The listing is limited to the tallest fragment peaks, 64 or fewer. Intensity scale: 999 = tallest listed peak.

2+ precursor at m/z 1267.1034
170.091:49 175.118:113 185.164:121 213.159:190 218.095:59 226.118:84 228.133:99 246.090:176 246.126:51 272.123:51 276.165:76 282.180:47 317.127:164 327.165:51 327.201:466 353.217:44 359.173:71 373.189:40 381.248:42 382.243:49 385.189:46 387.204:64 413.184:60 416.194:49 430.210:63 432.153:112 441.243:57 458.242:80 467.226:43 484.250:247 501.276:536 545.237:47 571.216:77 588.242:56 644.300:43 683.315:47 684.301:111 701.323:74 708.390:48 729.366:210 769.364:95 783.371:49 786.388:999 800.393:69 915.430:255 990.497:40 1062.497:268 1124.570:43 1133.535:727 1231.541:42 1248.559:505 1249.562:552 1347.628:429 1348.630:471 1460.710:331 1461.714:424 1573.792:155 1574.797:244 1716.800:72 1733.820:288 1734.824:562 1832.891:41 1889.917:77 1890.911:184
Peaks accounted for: 175.118 [y1 +R] | 276.165 [y2 +T] | 501.276 [y4 +PQ] | 729.366 [y6 +PM] | 786.388 [y7 +G] | 915.430 [y8 +E] | 1062.497 [y9 +F] | 1133.535 [y10 +A] | 1248.559 [y11 +D] | 1347.628 [y12 +V] | 1460.710 [y13 +L] | 1573.792 [y14 +L] | 1733.820 [y15 +C[Carbamidomethyl]] | 1832.891 [y16 +V] | 1889.917 [y17 +G] | 213.159 [b2 +VL] | 327.201 [b3 +N] | 458.242 [b4 +M] | 644.300 [b6 +AD] | 701.323 [b7 +G] | 800.393 [b8 +V] | 484.250 [y4-NH3] | 769.364 [y7-NH3] | 1231.541 [y11-NH3] | 1716.800 [y15-NH3] | 683.315 [b7-H2O] | 684.301 [b7-NH3] | 783.371 [b8-NH3] | 185.164 [a2] | 218.095 [int(NM-CO)] | 226.118 [int(PQ)] | 228.133 [int(LN)] | 246.090 [int(NM)] | 272.123 [int(DGV)] | 317.127 [int(NMA)] | 327.165 [int(PQT)] | 359.173 [int(LNM)] | 373.189 [int(VC[Carbamidomethyl]L)] | 387.204 [int(C[Carbamidomethyl]LL)] | 430.210 [int(LNMA)] | 432.153 [int(NMAD)] | 1249.562 [y11 isotope] | 1348.630 [y12 isotope] | 1461.714 [y13 isotope] | 1574.797 [y14 isotope] | 1734.824 [y15 isotope]
ID: VLNMADGVC[Carbamidomethyl]LLVDAFEGPMPQTR (confident, 99%)
PTMs: carbamidomethylation on C9; Share of listed intensity explained: 91%; Backbone bonds with an ion: 18 of 22; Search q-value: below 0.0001; Residues whose order the peaks leave open: V1-L2, A5-D6, P18-M19, P20-Q21

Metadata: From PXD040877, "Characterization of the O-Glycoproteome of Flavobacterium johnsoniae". The sample is from Flavobacterium johnsoniae UW101. Sample details: strain: UW101; material: soluble fraction; extract: SDS-PAGE gel bands, trypsin digest. The digestion used trypsin. What were the spectra measured on? Orbitrap Fusion Lumos.